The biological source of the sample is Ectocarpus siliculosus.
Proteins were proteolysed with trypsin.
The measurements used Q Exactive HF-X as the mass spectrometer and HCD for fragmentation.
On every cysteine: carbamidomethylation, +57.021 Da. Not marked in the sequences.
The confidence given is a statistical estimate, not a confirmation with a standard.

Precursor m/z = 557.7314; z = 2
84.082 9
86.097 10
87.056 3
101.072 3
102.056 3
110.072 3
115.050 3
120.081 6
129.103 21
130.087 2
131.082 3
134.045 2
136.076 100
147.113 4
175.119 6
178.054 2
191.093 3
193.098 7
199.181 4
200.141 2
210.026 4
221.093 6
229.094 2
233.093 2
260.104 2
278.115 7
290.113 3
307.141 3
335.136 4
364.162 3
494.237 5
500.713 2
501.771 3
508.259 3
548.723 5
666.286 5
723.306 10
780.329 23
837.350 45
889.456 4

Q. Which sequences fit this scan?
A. GGYGGGGDRFGD (0.99)

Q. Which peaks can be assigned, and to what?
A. [(136.076, "imm. Y"), (837.350, "y9"), (780.329, "y8"), (723.306, "y7"), (278.115, "b3"), (193.098, "GY-CO internal"), (120.081, "imm. F"), (221.093, "GY internal"), (666.286, "y6"), (548.723, "p-H2O++"), (494.237, "y4"), (335.136, "b4"), (307.141, "a4"), (87.056, "a2"), (115.050, "b2"), (500.713, "y10++"), (134.045, "y1"), (260.104, "b3-H2O"), (229.094, "GGGG internal")]

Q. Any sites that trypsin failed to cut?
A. 1 left uncut: after R9.

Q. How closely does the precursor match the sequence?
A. m/z calculated: 557.7311. Resulting error: +0.6 ppm.

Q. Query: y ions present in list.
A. y1, y4, y6, y7, y8, y9 and y10.